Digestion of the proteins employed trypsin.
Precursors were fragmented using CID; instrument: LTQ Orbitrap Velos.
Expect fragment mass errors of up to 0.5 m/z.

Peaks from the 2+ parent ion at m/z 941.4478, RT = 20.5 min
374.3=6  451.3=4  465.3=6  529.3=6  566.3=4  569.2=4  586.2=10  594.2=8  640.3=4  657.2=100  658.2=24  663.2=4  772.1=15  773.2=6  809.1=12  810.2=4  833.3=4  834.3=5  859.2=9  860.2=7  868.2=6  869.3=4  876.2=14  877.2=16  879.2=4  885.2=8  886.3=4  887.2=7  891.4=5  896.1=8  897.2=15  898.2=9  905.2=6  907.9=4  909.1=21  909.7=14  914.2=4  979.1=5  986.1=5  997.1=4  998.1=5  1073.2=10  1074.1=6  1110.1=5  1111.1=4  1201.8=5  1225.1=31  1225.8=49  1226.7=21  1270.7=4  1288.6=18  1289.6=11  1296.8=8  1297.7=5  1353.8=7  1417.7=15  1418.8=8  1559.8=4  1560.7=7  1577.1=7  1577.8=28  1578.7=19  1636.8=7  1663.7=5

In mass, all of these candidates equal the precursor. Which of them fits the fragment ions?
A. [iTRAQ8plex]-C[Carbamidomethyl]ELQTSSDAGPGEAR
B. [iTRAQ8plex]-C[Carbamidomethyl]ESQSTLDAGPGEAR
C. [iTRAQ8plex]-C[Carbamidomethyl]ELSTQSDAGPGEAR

(B)
Matches among the b and y ions: 14 for A, 20 for B and 14 for C.

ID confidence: 99%
Identified fragments: 529.3 y5+, 566.3 a2+, 569.2 y6-NH3+, 586.2 y6+, 594.2 b2+, 640.3 y7-NH3+, 657.2 y7+, 658.2 y7+ iso1, 663.2 b3-H2O+, 772.1 y8+, 773.2 y8+ iso1, 809.1 b4+, 810.2 b4+ iso1, 879.2 b5-NH3+, 885.2 y9+, 886.3 y9+ iso1, 896.1 b5+, 1073.2 y11+, 1074.1 y11+ iso1, 1225.1 b8+, 1288.6 y13+, 1289.6 y13+ iso1, 1296.8 b9+, 1297.7 b9+ iso1, 1417.7 y14+, 1418.8 y14+ iso1, 1636.8 b13+